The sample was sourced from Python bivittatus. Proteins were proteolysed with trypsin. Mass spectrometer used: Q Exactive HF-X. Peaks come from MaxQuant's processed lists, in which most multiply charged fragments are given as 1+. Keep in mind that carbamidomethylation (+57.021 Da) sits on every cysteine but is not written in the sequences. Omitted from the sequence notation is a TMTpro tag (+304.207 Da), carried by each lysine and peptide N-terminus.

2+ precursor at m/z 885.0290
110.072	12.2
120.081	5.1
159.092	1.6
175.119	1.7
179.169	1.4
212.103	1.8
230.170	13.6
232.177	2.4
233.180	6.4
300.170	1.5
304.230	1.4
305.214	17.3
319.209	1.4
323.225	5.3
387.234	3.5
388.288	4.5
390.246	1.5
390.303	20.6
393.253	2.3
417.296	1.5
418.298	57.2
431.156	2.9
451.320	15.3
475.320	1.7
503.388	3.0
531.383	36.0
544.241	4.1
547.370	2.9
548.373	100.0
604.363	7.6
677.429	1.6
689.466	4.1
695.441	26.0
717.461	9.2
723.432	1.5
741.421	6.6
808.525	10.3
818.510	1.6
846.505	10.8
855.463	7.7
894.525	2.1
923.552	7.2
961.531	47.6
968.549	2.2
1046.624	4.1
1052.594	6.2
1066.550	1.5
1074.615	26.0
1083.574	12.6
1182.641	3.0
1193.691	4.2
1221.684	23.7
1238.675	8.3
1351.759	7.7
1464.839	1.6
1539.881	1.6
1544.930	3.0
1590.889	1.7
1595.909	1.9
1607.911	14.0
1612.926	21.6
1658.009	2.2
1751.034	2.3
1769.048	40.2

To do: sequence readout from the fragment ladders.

The precursor ion at m/z 885.0290 carries charge 2+, so its neutral mass is 1768.043 Da.

y series, read from the C-terminus, beginning at water plus a proton (19.018):
y1 451.320: +432.302 = K(+304.21)
y2 548.373: +97.053 = P
y3 695.441: +147.068 = F
y4 808.525: +113.084 = L/I
y5 923.552: +115.027 = D
y6 1052.594: +129.042 = E
y7 1238.675: +186.081 = W
y8 1351.759: +113.084 = L/I
Subtract the last y ion from the whole peptide (MH+): 417.29 = L/I with the terminal +304.21

Start at 1.007 (a proton) and follow the b series from the N-terminus:
b1 418.298: +417.291 = L/I with the terminal +304.21
b2 531.383: +113.085 = L/I
b3 717.461: +186.078 = W
b4 846.505: +129.044 = E
b5 961.531: +115.026 = D
b6 1074.615: +113.084 = L/I
b7 1221.684: +147.069 = F
Subtracting water and the last b ion from MH+: 529.36 = a gap that could be K(+304.21) + P

The assignment is IIWEDIFPK, and calculation gives its mass as 1768.042 Da. The ladders do not distinguish L from I.

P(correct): 99%
Fragment ions: imm. F = 120.081 | imm. W = 159.092 | int. IW = 300.170 | intact tag = 305.214 | a1 = 390.303 | b1 = 418.298 | int. WED = 431.156 | y1 = 451.320 | a2 = 503.388 | b2 = 531.383 | int. IWED = 544.241 | y2 = 548.373 | y3-H2O = 677.429 | a3 = 689.466 | y3 = 695.441 | b3 = 717.461 | y4 = 808.525 | a4 = 818.510 | b4 = 846.505 | y5 = 923.552 | b5 = 961.531 | a6 = 1046.624 | y6 = 1052.594 | b6 = 1074.615 | a7 = 1193.691 | b7 = 1221.684 | y7 = 1238.675 | y8 = 1351.759 | precursor = 1769.048